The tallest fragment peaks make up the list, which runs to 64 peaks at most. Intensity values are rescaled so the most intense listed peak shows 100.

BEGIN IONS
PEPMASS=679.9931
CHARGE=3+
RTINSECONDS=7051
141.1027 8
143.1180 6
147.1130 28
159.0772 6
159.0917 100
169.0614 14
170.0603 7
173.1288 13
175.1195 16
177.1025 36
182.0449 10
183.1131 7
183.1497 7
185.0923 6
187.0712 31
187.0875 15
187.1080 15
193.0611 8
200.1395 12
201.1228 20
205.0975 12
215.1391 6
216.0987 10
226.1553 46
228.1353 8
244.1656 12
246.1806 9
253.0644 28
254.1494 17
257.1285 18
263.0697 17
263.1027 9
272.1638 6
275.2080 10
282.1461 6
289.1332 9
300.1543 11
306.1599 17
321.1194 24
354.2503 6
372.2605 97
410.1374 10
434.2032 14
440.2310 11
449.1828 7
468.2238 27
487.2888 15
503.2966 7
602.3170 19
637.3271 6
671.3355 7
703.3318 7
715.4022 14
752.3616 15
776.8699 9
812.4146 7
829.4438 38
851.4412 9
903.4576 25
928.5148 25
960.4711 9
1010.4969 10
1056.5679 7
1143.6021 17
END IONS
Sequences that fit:
- EGIWFDM[+15.9949]SQVNLDDPKK, almost certain
Chemical formula: C90H136N22O30S
Calculated mass: 2036.9513 Da
Mass error: +3.0 ppm
Share of listed intensity explained: 59%
Bonds covered: 14 of 16
Fragment ions:
y1: 147.1130
a2: 159.0772
imm W: 159.0917
b2-H2O: 169.0614
b2: 187.0712
int(QV-CO): 200.1395
int(SQ): 216.0987
int(PK): 226.1553
int(QV): 228.1353
int(DM[+15.9949]): 263.0697
int(FD): 263.1027
a3: 272.1638
y2: 275.2080
b3-H2O: 282.1461
b3: 300.1543
y3-H2O: 354.2503
y3: 372.2605
int(FDM[+15.9949]): 410.1374
int(WFD): 449.1828
b4-H2O: 468.2238
y4: 487.2888
y5: 602.3170
y12-CH4SO++: 671.3355
y12++: 703.3318
y6: 715.4022
y13++: 776.8699
y7-NH3: 812.4146
y7: 829.4438
y8: 928.5148
y9: 1056.5679
y10: 1143.6021

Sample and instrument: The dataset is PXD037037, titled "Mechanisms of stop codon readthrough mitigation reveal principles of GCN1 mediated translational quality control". Species in the dataset: Caenorhabditis elegans and Homo sapiens. Enzyme used for proteolysis: trypsin. Spectra from Q Exactive HF, fragmentation method HCD.